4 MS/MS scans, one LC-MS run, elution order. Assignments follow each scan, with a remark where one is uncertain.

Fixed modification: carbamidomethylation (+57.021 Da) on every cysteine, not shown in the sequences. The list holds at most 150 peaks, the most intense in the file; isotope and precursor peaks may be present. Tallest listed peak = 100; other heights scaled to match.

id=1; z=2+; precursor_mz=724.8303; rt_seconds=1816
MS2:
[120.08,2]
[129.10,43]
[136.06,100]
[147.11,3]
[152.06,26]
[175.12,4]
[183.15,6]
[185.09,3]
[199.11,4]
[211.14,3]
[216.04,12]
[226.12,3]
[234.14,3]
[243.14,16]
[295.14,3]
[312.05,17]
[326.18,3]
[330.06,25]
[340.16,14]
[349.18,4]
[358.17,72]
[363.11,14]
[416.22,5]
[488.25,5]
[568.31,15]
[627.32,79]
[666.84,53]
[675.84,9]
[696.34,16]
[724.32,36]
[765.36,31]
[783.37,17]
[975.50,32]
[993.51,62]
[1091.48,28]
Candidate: GGKDPLSS(ph)PGGPGSR
Estimated confidence: 95%
Modifications: phosphorylation on S8
Taxon: Homo sapiens
Precursor neutral mass: 1447.646 Da
Stretches of unproven order: G1-K3, P5-L6, S7-S8, P9-G11, P12-S14
Peak identities: 175.12 y1, 183.15 internal-PL-CO, 211.14 internal-PL, 226.12 b3-NH3, 243.14 b3, 340.16 b4-H2O, 358.17 b4, 416.22 y4, 568.31 b6, 627.32 y7, 675.84 p-H3PO4++, 696.34 y8-H3PO4, 783.37 y9-H3PO4, 993.51 y11-H3PO4, 1091.48 y11

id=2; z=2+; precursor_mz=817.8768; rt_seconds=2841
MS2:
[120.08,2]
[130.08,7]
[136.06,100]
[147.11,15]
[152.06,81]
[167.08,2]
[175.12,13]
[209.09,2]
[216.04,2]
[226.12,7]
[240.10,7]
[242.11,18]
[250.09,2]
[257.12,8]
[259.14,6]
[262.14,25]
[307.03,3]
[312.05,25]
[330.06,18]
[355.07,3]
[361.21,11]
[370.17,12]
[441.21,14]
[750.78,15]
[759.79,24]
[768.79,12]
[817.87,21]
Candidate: (ac)-AQQAADKY(ph)LYVDK
Estimated confidence: 90%
Runners-up: (ac)-AQQAADKYLY(ph)VDK (prob. 10%)
The fragments leave the site open.
Modifications: acetylation on the N-terminus and phosphorylation on Y8
Taxon: Homo sapiens
Precursor neutral mass: 1633.739 Da
Stretches of unproven order: A1-Q2, A5-Y10
Peak identities (top candidate): 130.08 y1-NH3, 147.11 y1, 216.04 imm(Y(ph)), 242.11 b2, 262.14 y2, 361.21 y3, 370.17 b3, 441.21 b4, 817.87 p++

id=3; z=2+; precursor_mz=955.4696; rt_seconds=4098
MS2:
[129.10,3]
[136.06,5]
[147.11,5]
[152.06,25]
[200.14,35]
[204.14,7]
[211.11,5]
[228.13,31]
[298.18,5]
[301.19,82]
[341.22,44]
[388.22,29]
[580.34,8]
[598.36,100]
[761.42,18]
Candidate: NLLLS(ph)GDNELYPLSPGK
Estimated confidence: 98%
Modifications: phosphorylation on S5
Taxon: Homo sapiens
Precursor neutral mass: 1908.925 Da
Stretches of unproven order: N1-L2, L4-L10, P12-L13
Peak identities: 129.10 y1-H2O, 147.11 y1, 200.14 a2, 204.14 y2, 211.11 b2-NH3, 228.13 b2, 298.18 internal-PLS, 301.19 y3, 341.22 b3, 388.22 y4, 580.34 b6-H3PO4, 598.36 y6, 761.42 y7

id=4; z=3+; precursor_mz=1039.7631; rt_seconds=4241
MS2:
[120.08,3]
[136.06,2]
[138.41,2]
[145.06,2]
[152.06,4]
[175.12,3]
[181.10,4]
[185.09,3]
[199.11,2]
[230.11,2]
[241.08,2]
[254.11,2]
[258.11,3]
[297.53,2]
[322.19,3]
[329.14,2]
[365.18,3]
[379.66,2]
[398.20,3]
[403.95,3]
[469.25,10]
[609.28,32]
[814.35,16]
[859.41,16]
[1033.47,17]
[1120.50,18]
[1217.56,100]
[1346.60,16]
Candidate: AIGSGESET(ph)PPST(ph)PTAQEPSSSGGFEFFR
Estimated confidence: 20%
Runners-up: AIGS(ph)GESETPPST(ph)PTAQEPSSSGGFEFFR (prob. 15%); AIGSGES(ph)ETPPST(ph)PTAQEPSSSGGFEFFR (prob. 15%); AIGSGESET(ph)PPS(ph)TPTAQEPSSSGGFEFFR (prob. 10%)
The fragments leave the site open.
Precursor neutral mass: 3116.267 Da
Peak identities (top candidate): 120.08 imm(F), 145.06 internal-GS, 175.12 y1, 181.10 internal-PT-H2O, 185.09 internal-PS, 199.11 internal-PT, 230.11 internal-QE-CO, 258.11 internal-QE, 322.19 y2, 329.14 internal-AQE, 398.20 internal-PTAQ, 469.25 y3, 609.28 y11++, 814.35 b9-H3PO4, 859.41 y7, 1033.47 y9, 1120.50 y10, 1217.56 y11, 1346.60 y12

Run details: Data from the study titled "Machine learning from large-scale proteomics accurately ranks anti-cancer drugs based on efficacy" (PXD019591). Species sampled: Homo sapiens. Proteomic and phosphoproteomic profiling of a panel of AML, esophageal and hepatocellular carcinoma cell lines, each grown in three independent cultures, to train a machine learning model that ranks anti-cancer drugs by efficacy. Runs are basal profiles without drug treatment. Sample conditions: material: cancer cell line. Proteins were digested with trypsin. The spectra were recorded on Q Exactive Plus.